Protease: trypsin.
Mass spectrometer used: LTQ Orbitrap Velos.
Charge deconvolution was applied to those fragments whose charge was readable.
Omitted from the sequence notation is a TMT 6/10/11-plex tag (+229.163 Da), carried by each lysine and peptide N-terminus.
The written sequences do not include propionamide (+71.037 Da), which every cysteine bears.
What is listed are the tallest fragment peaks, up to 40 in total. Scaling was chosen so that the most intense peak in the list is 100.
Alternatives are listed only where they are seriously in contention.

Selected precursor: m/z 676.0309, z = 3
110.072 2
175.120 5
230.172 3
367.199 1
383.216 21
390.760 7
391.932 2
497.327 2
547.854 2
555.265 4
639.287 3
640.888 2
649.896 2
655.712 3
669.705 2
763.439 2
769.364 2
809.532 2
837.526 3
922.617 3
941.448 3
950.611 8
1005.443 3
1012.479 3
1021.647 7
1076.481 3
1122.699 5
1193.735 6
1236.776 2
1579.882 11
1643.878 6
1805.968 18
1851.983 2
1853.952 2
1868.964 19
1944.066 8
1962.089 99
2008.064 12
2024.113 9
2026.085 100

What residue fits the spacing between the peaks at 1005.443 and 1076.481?
The residue matching the gap of 71.038 is alanine (A), residue mass 71.037.

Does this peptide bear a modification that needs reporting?
Yes, modified as follows: oxidation on M10.

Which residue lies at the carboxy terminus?
That is arginine (R).

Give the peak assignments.
y1 +R 175.120
y3 +HA 383.216
y9 1005.443
y10 +A 1076.481
b3 +SKY 837.526
b4 +L 950.611
b5 +A 1021.647
b6 +T 1122.699
b7 +A 1193.735
b8(2+) +S 640.888
b11 +TM(+15.99)D 1643.878
b13 +HA 1851.983
y7-CH4SO 769.364
y9-CH4SO 941.448
y10-CH4SO 1012.479
b11-CH4SO 1579.882
a3 809.532
a4 922.617
prec 2026.085
H immonium 110.072
intact tag 230.172

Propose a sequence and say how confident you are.
SKYLATASTM(+15.99)DHAR 99%

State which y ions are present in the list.
y1, y3, y9 and y10.